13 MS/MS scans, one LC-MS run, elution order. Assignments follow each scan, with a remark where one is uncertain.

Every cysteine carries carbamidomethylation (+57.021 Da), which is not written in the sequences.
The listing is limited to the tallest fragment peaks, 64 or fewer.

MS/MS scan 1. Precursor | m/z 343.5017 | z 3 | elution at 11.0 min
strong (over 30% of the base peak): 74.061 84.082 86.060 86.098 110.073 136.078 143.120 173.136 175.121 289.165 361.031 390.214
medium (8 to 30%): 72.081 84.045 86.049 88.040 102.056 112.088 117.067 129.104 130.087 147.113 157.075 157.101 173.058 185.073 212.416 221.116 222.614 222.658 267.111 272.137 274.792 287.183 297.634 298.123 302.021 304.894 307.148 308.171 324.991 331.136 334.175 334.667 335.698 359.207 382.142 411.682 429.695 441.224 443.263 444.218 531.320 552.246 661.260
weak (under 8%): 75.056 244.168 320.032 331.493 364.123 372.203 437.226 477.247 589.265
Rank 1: GIHEDSTNR, 99%
Precursor mass error: +14.5 ppm
Cleavages seen: 6 of 8
Precursor neutral mass: 1027.483 Da
Assignments: 175.121: y1 | 289.165: y2 | 390.214: y3 | 477.247: y4 | 429.695: y7^2 | 308.171: b3 | 552.246: b5 | 272.137: y2-NH3 | 372.203: y3-H2O | 143.120: a2 | 382.142: internal HED | 74.061: Imm-T | 84.045: Imm-E-H2O | 86.098: Imm-L/I | 88.040: Imm-D | 102.056: Imm-E | 110.073: Imm-H | 112.088: Imm-R-NH3

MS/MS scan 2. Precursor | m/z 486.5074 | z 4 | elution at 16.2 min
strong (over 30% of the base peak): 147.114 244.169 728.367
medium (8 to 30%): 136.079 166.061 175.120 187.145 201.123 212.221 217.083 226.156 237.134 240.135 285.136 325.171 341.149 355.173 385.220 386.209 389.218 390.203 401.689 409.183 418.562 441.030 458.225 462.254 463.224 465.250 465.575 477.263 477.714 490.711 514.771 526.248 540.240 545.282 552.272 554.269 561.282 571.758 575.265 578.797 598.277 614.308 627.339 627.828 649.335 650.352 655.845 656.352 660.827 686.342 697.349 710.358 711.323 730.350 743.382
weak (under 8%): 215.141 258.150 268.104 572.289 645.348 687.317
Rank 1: FHSSLHESIQKPYNQK, 85%
Precursor mass error: +15.8 ppm
Cleavages seen: 7 of 15
Precursor neutral mass: 1942.000 Da
Assignments: 147.114: y1 | 389.218: y3 | 552.272: y4 | 649.335: y5 | 325.171: y5^2 | 686.342: y11^2 | 285.136: b2 | 572.289: b5 | 355.173: b6^2 | 258.150: y2-NH3 | 554.269: b5-H2O | 575.265: b10-NH3^2 | 136.079: Imm-Y

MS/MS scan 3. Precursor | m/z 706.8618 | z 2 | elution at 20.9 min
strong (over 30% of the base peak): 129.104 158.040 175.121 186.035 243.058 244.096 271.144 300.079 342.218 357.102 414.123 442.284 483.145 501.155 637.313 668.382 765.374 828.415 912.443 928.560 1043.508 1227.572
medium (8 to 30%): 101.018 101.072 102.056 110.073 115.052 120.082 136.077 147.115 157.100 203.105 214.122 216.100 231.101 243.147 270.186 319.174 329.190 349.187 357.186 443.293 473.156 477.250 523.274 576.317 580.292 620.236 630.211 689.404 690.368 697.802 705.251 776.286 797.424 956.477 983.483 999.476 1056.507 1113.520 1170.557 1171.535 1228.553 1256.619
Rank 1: GVGGVSQCPEPGLR, 99%
Precursor mass error: +15.0 ppm
Cleavages seen: 9 of 13
Precursor neutral mass: 1411.709 Da
Assignments: 175.121: y1 | 442.284: y4 | 668.382: y6 | 828.415: y7 | 956.477: y8 | 1043.508: y9 | 1256.619: y12 | 157.100: b2 | 214.122: b3 | 271.144: b4 | 129.104: a2 | 243.147: a4 | 101.072: Imm-Q | 102.056: Imm-E

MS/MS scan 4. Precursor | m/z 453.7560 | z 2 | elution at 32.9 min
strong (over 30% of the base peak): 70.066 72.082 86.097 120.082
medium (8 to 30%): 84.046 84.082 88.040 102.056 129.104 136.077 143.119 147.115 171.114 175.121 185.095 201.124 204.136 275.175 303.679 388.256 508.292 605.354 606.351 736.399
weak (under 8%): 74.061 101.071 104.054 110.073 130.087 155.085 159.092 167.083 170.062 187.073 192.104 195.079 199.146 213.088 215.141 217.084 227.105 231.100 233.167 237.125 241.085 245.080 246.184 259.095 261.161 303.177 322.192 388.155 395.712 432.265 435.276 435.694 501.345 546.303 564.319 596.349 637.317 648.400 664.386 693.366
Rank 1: EEFLIAGK, 90%
Precursor mass error: +12.8 ppm
Cleavages seen: 6 of 7
Precursor neutral mass: 905.497 Da
Assignments: 147.115: y1 | 204.136: y2 | 275.175: y3 | 388.256: y4 | 501.345: y5 | 259.095: b2 | 129.104: y1-H2O | 130.087: y1-NH3 | 241.085: b2-H2O | 388.155: b3-H2O | 102.056: a1 | 231.100: a2 | 84.046: Imm-E-H2O | 84.082: Imm-K-NH3 | 86.097: Imm-L/I | 120.082: Imm-F

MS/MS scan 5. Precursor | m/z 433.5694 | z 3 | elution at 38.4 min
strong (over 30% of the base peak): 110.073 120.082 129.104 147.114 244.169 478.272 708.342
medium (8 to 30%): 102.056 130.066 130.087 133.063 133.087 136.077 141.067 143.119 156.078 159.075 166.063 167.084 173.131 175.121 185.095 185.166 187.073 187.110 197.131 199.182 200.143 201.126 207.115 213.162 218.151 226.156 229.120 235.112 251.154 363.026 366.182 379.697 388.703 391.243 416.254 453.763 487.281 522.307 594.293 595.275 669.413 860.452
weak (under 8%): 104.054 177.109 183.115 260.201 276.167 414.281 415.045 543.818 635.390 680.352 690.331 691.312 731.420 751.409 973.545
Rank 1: IHDLDNISFPK, 99%
Precursor mass error: +15.2 ppm
Cleavages seen: 8 of 10
Precursor neutral mass: 1297.686 Da
Assignments: 147.114: y1 | 244.169: y2 | 391.243: y3 | 478.272: y4 | 251.154: b2 | 366.182: b3 | 594.293: b5 | 708.342: b6 | 129.104: y1-H2O | 130.087: y1-NH3 | 690.331: b6-H2O | 691.312: b6-NH3 | 173.131: internal IS-CO | 183.115: internal IS-H2O | 201.126: internal IS | 207.115: internal SF-CO | 229.120: internal DL | 235.112: internal SF | 110.073: Imm-H | 120.082: Imm-F

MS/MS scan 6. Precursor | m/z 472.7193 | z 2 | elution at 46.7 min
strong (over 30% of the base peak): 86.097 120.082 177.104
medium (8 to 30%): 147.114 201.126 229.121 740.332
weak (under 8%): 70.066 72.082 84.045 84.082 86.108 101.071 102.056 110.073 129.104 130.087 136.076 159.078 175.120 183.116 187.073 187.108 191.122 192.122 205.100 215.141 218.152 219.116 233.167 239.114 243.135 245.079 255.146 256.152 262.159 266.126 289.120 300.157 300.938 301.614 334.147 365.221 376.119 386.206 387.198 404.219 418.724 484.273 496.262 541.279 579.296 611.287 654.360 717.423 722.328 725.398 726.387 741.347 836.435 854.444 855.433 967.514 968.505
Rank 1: GFEDMFAK, 99%
Precursor mass error: +13.8 ppm
Cleavages seen: 6 of 7
Precursor neutral mass: 943.424 Da
Assignments: 147.114: y1 | 218.152: y2 | 365.221: y3 | 496.262: y4 | 611.287: y5 | 740.332: y6 | 205.100: b2 | 334.147: b3 | 129.104: y1-H2O | 130.087: y1-NH3 | 201.126: y2-NH3 | 722.328: y6-H2O | 177.104: a2 | 376.119: internal EDM | 84.045: Imm-E-H2O | 84.082: Imm-K-NH3 | 102.056: Imm-E | 120.082: Imm-F

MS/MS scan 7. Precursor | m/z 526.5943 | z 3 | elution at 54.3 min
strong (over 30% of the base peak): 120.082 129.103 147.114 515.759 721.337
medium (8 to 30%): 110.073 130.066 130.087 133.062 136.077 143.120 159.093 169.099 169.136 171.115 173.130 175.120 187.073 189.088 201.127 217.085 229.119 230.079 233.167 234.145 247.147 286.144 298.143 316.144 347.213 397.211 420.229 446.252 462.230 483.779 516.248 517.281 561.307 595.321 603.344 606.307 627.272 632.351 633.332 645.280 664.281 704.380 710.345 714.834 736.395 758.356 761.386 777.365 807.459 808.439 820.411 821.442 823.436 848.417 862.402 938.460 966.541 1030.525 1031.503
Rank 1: EKEEEIVDWWSK, 99%
Precursor mass error: +12.7 ppm
Cleavages seen: 7 of 11
Precursor neutral mass: 1576.761 Da
Assignments: 147.114: y1 | 234.145: y2 | 420.229: y3 | 606.307: y4 | 721.337: y5 | 820.411: y6 | 645.280: b5 | 758.356: b6 | 129.103: y1-H2O | 130.087: y1-NH3 | 627.272: b5-H2O | 159.093: Imm-W

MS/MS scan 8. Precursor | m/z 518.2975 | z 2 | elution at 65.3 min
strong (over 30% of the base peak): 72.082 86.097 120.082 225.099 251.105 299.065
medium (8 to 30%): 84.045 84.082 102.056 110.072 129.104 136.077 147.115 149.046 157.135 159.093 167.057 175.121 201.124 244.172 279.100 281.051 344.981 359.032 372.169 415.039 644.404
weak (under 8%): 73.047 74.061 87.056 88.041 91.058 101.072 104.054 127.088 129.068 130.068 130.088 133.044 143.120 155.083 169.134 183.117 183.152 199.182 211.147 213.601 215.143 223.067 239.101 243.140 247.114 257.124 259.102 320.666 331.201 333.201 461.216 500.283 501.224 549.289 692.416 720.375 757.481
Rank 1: DYISILSPK, 55%
Precursor neutral mass: 1034.580 Da
Assignments: 147.115: y1 | 331.201: y3 | 644.404: y6 | 279.100: b2 | 129.104: y1-H2O | 130.088: y1-NH3 | 88.041: a1 | 251.105: a2 | 84.082: Imm-K-NH3 | 86.097: Imm-L/I | 136.077: Imm-Y

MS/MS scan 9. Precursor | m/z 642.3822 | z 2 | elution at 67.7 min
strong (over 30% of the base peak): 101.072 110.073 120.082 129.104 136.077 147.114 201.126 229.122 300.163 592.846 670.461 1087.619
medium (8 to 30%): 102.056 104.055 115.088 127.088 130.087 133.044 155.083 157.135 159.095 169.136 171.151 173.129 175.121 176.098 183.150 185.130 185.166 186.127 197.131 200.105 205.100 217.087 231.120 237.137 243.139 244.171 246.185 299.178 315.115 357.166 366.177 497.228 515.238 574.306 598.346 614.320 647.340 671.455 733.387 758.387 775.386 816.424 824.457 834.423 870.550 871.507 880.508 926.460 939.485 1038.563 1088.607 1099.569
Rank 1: VPGCSIPLTIVK, 99%
Precursor mass error: +14.0 ppm
Cleavages seen: 6 of 11
Precursor neutral mass: 1282.750 Da
Assignments: 147.114: y1 | 246.185: y2 | 670.461: y6 | 1087.619: y10 | 592.846: y11^2 | 197.131: b2 | 824.457: b8 | 1038.563: b10 | 129.104: y1-H2O | 130.087: y1-NH3 | 169.136: a2 | 315.115: internal PGC | 133.044: Imm-C(cam)

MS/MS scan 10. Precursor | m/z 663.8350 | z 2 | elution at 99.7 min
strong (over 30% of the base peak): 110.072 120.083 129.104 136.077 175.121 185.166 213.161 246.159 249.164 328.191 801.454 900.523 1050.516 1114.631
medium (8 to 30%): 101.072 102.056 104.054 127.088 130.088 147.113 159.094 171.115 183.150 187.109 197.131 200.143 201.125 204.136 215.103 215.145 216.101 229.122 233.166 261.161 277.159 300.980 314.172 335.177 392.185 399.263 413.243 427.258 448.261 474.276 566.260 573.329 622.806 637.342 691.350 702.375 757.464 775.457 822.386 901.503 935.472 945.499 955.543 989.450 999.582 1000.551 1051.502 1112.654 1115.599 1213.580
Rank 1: IYDIMNELMGK, 99%
Precursor mass error: +14.7 ppm
Cleavages seen: 9 of 10
Precursor neutral mass: 1325.655 Da
Assignments: 147.113: y1 | 204.136: y2 | 335.177: y3 | 448.261: y4 | 691.350: y6 | 822.386: y7 | 935.472: y8 | 1050.516: y9 | 1213.580: y10 | 277.159: b2 | 392.185: b3 | 129.104: y1-H2O | 130.088: y1-NH3 | 187.109: y2-NH3 | 249.164: a2 | 102.056: Imm-E | 104.054: Imm-M | 136.077: Imm-Y

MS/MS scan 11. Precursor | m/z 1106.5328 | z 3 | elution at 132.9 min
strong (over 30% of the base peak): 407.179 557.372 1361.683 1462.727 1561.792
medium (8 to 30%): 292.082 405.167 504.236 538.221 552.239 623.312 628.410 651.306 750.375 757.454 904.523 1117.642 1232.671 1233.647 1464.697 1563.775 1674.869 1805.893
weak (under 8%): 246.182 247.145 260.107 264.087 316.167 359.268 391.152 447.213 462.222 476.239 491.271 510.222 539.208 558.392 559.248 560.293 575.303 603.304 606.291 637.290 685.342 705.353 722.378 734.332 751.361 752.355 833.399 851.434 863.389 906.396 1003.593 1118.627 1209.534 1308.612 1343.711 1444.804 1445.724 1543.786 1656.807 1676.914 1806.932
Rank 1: no confident match
Precursor neutral mass: 3316.577 Da

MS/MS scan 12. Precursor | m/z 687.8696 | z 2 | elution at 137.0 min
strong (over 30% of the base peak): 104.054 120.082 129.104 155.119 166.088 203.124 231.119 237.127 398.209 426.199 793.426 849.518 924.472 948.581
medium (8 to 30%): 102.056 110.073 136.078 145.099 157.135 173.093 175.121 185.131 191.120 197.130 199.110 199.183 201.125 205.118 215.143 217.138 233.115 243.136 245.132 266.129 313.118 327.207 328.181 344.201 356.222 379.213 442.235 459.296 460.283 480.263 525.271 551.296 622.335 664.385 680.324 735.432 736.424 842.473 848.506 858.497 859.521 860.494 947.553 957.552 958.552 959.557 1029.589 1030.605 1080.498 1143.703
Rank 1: GAHLTALEMLTAF, 99%
Precursor mass error: +17.0 ppm
Cleavages seen: 9 of 12
Precursor neutral mass: 1373.725 Da
Assignments: 166.088: y1 | 237.127: y2 | 266.129: b3 | 379.213: b4 | 480.263: b5 | 551.296: b6 | 664.385: b7 | 793.426: b8 | 924.472: b9 | 102.056: Imm-E | 104.054: Imm-M | 110.073: Imm-H | 120.082: Imm-F

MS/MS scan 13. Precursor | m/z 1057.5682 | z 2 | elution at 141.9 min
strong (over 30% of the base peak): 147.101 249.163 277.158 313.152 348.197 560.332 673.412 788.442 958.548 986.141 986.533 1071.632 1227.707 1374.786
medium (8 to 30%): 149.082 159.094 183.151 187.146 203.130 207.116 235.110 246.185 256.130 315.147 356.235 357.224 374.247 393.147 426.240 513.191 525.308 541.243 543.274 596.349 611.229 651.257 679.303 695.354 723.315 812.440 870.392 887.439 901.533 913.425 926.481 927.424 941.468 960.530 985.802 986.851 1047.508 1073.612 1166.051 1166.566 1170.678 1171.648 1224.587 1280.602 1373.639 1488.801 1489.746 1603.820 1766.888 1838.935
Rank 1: IYAYDNFGVLGLDLWQVK, 99%
Precursor mass error: +15.8 ppm
Cleavages seen: 15 of 17
Precursor neutral mass: 2113.122 Da
Assignments: 246.185: y2 | 374.247: y3 | 560.332: y4 | 673.412: y5 | 788.442: y6 | 901.533: y7 | 958.548: y8 | 1071.632: y9 | 1170.678: y10 | 1227.707: y11 | 1374.786: y12 | 1488.801: y13 | 1603.820: y14 | 1766.888: y15 | 277.158: b2 | 348.197: b3 | 356.235: y3-H2O | 357.224: y3-NH3 | 723.315: b6-NH3 | 870.392: b7-NH3 | 249.163: a2 | 207.116: internal YA-CO | 235.110: internal YA | 315.147: internal WQ | 393.147: internal YDN | 159.094: Imm-W

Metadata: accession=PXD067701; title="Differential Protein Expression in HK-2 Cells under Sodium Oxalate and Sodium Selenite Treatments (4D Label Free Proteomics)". Sample from Homo sapiens. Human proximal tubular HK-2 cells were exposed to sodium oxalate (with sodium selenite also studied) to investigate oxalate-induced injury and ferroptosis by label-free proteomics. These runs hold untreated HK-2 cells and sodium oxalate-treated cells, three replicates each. Recorded for this sample: strain: HK-2; material: cells. The protease used was trypsin. For these measurements the instrument was Q Exactive and fragmentation was done by HCD.